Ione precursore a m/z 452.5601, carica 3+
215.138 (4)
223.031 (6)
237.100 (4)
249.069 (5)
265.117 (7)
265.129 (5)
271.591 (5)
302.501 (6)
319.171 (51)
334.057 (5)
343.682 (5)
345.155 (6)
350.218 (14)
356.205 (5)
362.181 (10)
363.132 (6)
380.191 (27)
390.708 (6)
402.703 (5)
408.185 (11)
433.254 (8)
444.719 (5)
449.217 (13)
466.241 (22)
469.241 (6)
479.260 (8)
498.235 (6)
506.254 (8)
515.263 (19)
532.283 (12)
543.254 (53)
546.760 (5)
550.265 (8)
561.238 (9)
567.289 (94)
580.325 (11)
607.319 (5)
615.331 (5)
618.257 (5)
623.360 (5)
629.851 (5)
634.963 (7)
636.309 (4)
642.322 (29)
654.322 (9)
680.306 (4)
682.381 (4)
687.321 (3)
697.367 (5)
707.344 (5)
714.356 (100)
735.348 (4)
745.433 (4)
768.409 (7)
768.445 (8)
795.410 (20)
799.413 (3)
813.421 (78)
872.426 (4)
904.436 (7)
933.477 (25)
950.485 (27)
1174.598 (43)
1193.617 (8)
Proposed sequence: YELHVFTFGSR
Reliability: 99%
Molecular formula: C64H90N16O17 | Mass error: -6.3 ppm | Share of listed intensity explained: 70% | Cleavages seen: 7 of 10 | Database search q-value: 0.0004 | Source protein: RNA polymerase II subunit A C-terminal domain phosphatase (Ctdp1, Q7TSG2) | Measured neutral mass: 1354.658 Da | Cleavage: one end was not made by the enzyme
Fragment assignments: a2 = 265.12, y3 = 319.17, int(LHV) = 350.22, int(ELH-H2O) = 362.18, int(ELH) = 380.19, y4-NH3 = 449.22, y4 = 466.24, int(ELHV) = 479.26, a4 = 515.26, y9²⁺ = 532.28, b4 = 543.25, y5-NH3 = 550.27, y5 = 567.29, b5 = 642.32, y6 = 714.36, y7-H2O = 795.41, y7 = 813.42, b7-H2O = 872.43, y8 = 950.49, y10-H2O = 1174.60

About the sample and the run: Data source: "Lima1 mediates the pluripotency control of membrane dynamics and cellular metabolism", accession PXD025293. The material is from Mus musculus. Digestion protease: trypsin. MS/MS acquired on timsTOF Pro. The software merged each recognised isotope cluster into one peak at charge 1.